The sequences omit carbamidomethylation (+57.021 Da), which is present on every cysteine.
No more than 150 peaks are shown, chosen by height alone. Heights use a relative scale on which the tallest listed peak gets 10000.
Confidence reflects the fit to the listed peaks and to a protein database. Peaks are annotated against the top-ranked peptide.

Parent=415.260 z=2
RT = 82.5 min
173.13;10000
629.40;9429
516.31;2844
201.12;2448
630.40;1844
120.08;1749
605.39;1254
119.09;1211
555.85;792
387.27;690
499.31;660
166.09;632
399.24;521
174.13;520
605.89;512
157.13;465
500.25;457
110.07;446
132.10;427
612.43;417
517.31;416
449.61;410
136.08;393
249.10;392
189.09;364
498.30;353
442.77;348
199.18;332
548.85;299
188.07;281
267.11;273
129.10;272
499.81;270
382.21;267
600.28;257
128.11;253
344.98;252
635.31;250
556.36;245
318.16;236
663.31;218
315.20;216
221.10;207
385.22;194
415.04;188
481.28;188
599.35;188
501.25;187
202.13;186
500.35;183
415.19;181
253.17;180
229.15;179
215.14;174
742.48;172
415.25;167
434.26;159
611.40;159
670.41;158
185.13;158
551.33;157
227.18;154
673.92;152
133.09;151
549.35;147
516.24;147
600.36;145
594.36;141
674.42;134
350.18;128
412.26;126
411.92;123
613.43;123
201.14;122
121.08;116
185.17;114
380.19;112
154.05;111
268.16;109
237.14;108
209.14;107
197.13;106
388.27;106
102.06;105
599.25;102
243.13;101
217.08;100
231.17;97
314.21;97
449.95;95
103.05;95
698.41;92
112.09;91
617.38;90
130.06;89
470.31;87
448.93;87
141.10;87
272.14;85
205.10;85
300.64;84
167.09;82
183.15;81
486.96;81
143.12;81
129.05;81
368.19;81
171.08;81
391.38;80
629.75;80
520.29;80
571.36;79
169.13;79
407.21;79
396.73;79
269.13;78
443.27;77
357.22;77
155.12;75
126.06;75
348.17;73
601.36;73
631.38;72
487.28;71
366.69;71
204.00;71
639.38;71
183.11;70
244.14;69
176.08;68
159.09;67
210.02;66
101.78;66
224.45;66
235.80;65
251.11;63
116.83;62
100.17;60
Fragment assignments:
102.06: E immonium
112.09: R-NH3 immonium
132.10: y1
173.13: a2
174.13: a2 13C
183.11: b2-H2O
199.18: int LL-CO
201.12: b2
202.13: b2 13C
215.14: int LE-CO
227.18: int LL
231.17: y2
243.13: int LE
314.21: b3
315.20: y5^2+
385.22: int ERV
387.27: y3
388.27: y3 13C
399.24: int LER
498.30: y4-H2O
516.31: y4
517.31: y4 13C
599.35: b5
600.36: b5 13C
601.36: b5 13C2
629.40: y5
630.40: y5 13C
742.48: y6
First choice: SLLERVL
Confidence: high
Theoretical neutral mass: 828.5069 Da | Explained intensity: 59% | Cleavages seen: 6 of 6 | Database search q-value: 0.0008 | Precursor neutral mass: 828.505 Da | Order not fixed by the main ion series: none

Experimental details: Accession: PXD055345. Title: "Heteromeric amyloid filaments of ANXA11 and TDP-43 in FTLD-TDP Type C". The biological source of the sample is Homo sapiens. Sample conditions: material: prefrontal cortex, sarkosyl-insoluble filament extract; clinical group: FTLD-TDP type C; extract: sarkosyl-insoluble, chymotrypsin digest; fraction: 3. The digestion used chymotrypsin. Setup: Q Exactive Plus, HCD.